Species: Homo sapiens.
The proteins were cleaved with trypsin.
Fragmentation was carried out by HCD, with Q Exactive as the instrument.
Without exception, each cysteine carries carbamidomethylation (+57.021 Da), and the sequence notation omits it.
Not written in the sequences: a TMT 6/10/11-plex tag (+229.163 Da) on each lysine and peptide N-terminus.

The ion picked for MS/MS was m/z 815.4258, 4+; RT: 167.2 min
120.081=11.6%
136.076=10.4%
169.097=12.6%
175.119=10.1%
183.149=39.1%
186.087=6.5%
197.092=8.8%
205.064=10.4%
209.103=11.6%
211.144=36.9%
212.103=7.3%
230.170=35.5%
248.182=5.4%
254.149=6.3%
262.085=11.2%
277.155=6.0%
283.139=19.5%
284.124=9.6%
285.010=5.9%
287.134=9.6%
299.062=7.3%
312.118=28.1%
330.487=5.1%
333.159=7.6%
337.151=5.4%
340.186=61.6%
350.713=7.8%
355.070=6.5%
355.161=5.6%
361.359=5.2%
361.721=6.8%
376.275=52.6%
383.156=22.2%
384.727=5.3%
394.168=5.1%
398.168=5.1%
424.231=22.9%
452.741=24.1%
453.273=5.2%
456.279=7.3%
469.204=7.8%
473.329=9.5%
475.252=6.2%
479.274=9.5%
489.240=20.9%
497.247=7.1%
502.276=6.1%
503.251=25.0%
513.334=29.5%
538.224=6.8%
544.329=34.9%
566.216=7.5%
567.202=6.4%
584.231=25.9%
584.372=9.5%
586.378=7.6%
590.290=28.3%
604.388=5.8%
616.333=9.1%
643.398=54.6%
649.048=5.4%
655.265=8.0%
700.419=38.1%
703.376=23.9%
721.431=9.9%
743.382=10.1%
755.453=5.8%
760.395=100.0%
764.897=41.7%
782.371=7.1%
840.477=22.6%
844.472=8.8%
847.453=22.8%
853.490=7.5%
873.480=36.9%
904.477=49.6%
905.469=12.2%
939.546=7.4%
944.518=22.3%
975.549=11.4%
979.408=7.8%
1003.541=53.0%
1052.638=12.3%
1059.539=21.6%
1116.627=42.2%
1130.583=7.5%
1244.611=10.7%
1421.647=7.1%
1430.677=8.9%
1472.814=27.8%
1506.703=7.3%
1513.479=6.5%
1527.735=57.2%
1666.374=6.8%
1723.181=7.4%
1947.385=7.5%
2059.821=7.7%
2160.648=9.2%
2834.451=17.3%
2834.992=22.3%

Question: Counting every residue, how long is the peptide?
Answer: Length: 29 residues.

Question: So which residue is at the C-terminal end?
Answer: It is arginine (R).

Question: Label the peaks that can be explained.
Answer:
175.119  y(1)
489.240  y(4)
590.290  y(5)
703.376  y(6)
760.395  y(7)
873.480  y(8)
944.518  y(9)
1059.539  y(10)
1130.583  y(11)
1244.611  y(12)
1430.677  y(14)
1527.735  y(15)
544.329  b(3)
643.398  b(4)
700.419  b(5)
847.453  b(6)
904.477  b(7)
1003.541  b(8)
1116.627  b(9)
287.134  y(2)-NH3
840.477  b(7)-CH4SO
939.546  b(8)-CH4SO
975.549  a(8)
262.085  int(GM(+15.99)G)
284.124  int(PGE)
340.186  int(PLE)
398.168  int(PGEN)
453.273  int(IPLE)
469.204  int(PGENA)
503.251  int(PLEY)
584.231  int(PGENAD)
616.333  int(PLEYL)
136.076  Imm-Y
230.170  whole tag

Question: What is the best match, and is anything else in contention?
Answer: SNLVGM(+15.99)GVIPLEYLPGENADALGLTGQER - 99%

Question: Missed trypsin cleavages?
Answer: No, none.